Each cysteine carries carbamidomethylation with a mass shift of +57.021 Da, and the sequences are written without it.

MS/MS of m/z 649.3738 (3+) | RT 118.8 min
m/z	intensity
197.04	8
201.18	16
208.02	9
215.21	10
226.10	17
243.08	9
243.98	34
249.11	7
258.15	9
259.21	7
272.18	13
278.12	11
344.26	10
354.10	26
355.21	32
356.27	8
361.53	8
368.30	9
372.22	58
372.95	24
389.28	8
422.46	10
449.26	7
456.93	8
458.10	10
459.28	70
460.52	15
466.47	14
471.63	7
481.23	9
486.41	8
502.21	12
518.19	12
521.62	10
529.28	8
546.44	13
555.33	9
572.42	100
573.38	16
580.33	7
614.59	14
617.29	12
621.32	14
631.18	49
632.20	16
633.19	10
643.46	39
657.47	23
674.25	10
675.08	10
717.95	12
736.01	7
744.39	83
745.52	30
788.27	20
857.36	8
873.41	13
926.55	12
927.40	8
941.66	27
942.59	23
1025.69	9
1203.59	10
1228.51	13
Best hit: SIGSLAKPATYLTALSQPK
Confidence in the match: 99%
Modifications: none
Formula: C88H148N22O27
Theoretical neutral mass: 1945.0884 Da
Precursor error: +5.7 ppm
Share of listed intensity explained: 48%
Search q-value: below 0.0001
Species: Escherichia coli
Ions assigned: b2 at 201.18, b3 at 258.15, y3-17 at 355.21, y3-17 iso1 at 356.27, y3 at 372.22, y7^2 at 372.95, y4 at 459.28, b6 at 529.28, y5-17 at 555.33, y5 at 572.42, y5 iso1 at 573.38, y6 at 643.46, b7 at 657.47, y7 or b15^2 at 744.39, b16^2 at 788.27, y17^2 at 873.41, b10 at 926.55, b10 iso1 at 927.40

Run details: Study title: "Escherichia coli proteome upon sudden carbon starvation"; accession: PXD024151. The sample is from Escherichia coli. The sample: material: cells. The protease here was trypsin. Instrument: LTQ Orbitrap Elite, CID. Low-resolution MS/MS; allow 0.5 m/z on fragment masses.